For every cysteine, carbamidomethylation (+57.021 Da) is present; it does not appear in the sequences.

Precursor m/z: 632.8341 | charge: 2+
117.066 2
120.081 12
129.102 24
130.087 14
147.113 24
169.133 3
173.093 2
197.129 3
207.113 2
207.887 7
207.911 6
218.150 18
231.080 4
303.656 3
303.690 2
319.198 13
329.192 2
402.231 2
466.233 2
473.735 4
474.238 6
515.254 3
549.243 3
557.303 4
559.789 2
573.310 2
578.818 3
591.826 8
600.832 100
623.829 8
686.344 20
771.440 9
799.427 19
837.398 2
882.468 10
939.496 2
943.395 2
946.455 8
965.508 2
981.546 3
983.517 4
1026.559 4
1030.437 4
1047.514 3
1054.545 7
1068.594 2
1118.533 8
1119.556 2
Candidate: ATRVEEIM[Oxidation]TAK
Reliability: 99%
Monoisotopic mass: 1263.6493 Da; Error: +3.4 ppm; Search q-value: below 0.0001; Neutral mass: 1263.654 Da
Matched peaks:
  147.113 y1
  218.150 y2
  319.198 y3
  466.233 y4
  837.398 y7
  173.093 b2
  329.192 b3
  557.303 b5
  686.344 b6
  799.427 b7
  946.455 b8
  473.735 b8^2
  1047.514 b9
  1118.533 b10
  129.102 y1-H2O
  130.087 y1-NH3
  402.231 y4-CH4SO
  882.468 b8-CH4SO
  983.517 b9-CH4SO
  515.254 b9-H2O^2
  1054.545 b10-CH4SO
  600.832 prec-CH4SO^2
  623.829 prec-H2O^2

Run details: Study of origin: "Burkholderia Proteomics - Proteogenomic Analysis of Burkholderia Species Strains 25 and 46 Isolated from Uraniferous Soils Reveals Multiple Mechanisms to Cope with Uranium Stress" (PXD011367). Sample organism: Burkholderia sp. H5.7(2011). Sample details: strain: SRS-46; genome: SAMN08567954; material: cells; treatment: untreated (no uranium); dose: 0 µM uranium; time: 1 day; medium: 4 M medium with 0.04% yeast extract. Protease for the digest: trypsin. Source instrument: Q Exactive.